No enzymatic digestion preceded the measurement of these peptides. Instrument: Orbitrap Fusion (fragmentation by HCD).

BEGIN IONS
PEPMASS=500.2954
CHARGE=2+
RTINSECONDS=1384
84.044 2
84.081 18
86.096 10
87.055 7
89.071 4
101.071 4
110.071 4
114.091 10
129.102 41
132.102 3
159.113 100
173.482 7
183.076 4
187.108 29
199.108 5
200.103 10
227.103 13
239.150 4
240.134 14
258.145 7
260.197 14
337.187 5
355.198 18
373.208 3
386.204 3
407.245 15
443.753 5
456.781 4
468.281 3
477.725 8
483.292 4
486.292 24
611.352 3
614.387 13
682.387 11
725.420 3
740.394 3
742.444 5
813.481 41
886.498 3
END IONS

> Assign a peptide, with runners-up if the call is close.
{"SVAQKPEKL": 0.99}

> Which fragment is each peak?
- immonium E-H2O, 84.04
- immonium K-NH3, 84.08
- immonium L/I, 86.10
- immonium Q, 101.07
- y1-H2O, 114.09
- y1, 132.10
- a2, 159.11
- b2, 187.11
- int(PE-CO), 199.11
- int(AQ), 200.10
- int(PE), 227.10
- b3-H2O, 240.13
- b3, 258.15
- y2, 260.20
- int(KPE-H2O), 337.19
- int(KPE), 355.20
- b4, 386.20
- y7(2+), 407.25
- y8(2+), 456.78
- y4-H2O, 468.28
- int(KPEK), 483.29
- y4, 486.29
- b6, 611.35
- y5, 614.39
- y6-NH3, 725.42
- b7, 740.39
- y6, 742.44
- y7, 813.48

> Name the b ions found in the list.
b2, b3, b4, b6 and b7.

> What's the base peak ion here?
The ion observed at m/z 159.113 is a2. It represents the first 2 residues (SV), charge 1+, minus CO.